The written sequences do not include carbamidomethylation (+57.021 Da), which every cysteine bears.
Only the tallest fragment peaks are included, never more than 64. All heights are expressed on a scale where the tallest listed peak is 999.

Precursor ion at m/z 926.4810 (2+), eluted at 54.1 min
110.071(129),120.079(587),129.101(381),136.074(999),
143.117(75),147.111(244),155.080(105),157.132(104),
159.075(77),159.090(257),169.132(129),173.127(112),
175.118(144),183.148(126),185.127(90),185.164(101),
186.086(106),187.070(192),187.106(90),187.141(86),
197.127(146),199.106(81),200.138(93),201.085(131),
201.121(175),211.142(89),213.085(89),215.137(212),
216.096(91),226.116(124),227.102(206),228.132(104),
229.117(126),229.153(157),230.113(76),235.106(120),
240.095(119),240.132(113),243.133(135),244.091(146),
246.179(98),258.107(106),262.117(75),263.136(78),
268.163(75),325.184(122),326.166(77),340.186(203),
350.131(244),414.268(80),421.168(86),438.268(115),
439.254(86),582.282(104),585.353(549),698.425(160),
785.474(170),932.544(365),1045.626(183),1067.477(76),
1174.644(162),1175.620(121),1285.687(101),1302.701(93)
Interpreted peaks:
y1 147.111
y2 246.179
y5 585.353
y7 785.474
y8 932.544
y9 1045.626
y10 1174.644
y11 1302.701
b2 187.070
b3 350.131
b4 421.168
b9 1067.477
y1-H2O 129.101
y2-NH3 229.153
y11-NH3 1285.687
a2 159.075
int(SL-CO) 173.127
int(LP-CO) 183.148
int(PE-CO) 199.106
int(AE) 201.085
int(SL) 201.121
int(LP) 211.142
int(EI-CO) 215.137
int(PE) 227.102
int(EQ-CO) 230.113
int(YA) 235.106
int(EQ-H2O) 240.095
int(EI) 243.133
int(EQ) 258.107
int(LPE) 340.186
int(PELV) 439.254
immonium F 120.079
immonium Y 136.074
Candidate: GEYAEQEIFSLPELVK
Chance of being right: 0.90
Formula: C85H130N18O28
Calculated monoisotopic mass: 1850.9302 Da
Error: +9.3 ppm
Backbone bonds with an ion: 11 of 15
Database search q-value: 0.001
Stretches of unproven order: G1-E2, S10-L11, P12-L14

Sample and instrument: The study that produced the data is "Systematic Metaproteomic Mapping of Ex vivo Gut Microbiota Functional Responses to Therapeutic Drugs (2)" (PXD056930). Sample details: organism: human gut metagenome; material: feces (ex vivo cultured gut microbiota). Protease used: trypsin. Spectra were recorded on Orbitrap Exploris 480 using HCD fragmentation.